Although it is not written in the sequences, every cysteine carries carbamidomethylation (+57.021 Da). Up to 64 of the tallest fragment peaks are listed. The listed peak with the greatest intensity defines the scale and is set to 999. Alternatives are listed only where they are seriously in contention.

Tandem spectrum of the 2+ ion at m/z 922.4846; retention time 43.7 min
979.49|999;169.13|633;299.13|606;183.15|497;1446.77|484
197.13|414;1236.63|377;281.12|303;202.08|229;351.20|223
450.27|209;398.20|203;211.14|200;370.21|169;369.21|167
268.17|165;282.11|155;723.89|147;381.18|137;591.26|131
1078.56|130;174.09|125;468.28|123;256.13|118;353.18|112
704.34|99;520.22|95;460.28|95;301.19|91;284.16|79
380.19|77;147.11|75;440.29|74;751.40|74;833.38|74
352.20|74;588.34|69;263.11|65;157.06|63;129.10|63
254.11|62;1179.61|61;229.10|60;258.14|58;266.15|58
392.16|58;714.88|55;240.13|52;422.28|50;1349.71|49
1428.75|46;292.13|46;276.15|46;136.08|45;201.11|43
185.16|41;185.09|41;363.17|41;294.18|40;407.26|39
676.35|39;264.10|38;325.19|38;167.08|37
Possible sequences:
* NSPVPIGTVPMYQALEK (0.99)
Formula: C83H134N20O25S; Explained intensity: 85%; Bonds covered: 13 of 16; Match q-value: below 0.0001; Stretches of unproven order: N1-S2, P10-M11, A14-L15
Interpreted peaks:
| m/z | ion |
|---|---|
| 147.11 | y1 |
| 276.15 | y2 |
| 460.28 | y4 |
| 588.34 | y5 |
| 751.40 | y6 |
| 979.49 | y8 |
| 1078.56 | y9 |
| 1179.61 | y10 |
| 1236.63 | y11 |
| 1349.71 | y12 |
| 1446.77 | y13 |
| 723.89 | y13^2+ |
| 202.08 | b2 |
| 299.13 | b3 |
| 398.20 | b4 |
| 129.10 | y1-H2O |
| 258.14 | y2-H2O |
| 1428.75 | y13-H2O |
| 714.88 | y13-H2O^2+ |
| 281.12 | b3-H2O |
| 282.11 | b3-NH3 |
| 380.19 | b4-H2O |
| 381.18 | b4-NH3 |
| 174.09 | a2 |
| 370.21 | a4 |
| 167.08 | int(SP-H2O) |
| 169.13 | int(PV-CO) |
| 183.15 | int(PI-CO) |
| 185.09 | int(SP) |
| 197.13 | int(PV) |
| 201.11 | int(PM-CO) |
| 211.14 | int(PI) |
| 229.10 | int(PM) |
| 266.15 | int(SPV-H2O) |
| 268.17 | int(PIG) |
| 284.16 | int(SPV) |
| 292.13 | int(YQ) |
| 294.18 | int(PVP) |
| 363.17 | int(YQA) |
| 369.21 | int(PIGT) |
| 392.16 | int(PMY) |
| 407.26 | int(PVPI) |
| 468.28 | int(PIGTV) |
| 520.22 | int(PMYQ) |
| 591.26 | int(PMYQA) |
| 704.34 | int(PMYQAL) |
| 136.08 | immonium Y |

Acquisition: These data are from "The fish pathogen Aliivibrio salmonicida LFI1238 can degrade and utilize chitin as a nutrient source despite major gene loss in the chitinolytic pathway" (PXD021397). Derived from Aliivibrio salmonicida LFI1238. Recorded for this sample: strain: LFI1238; medium: minimal medium with 1% beta-chitin as sole carbon source; time: mid-exponential phase. Protease used: trypsin. Data were collected with HCD fragmentation on Q Exactive.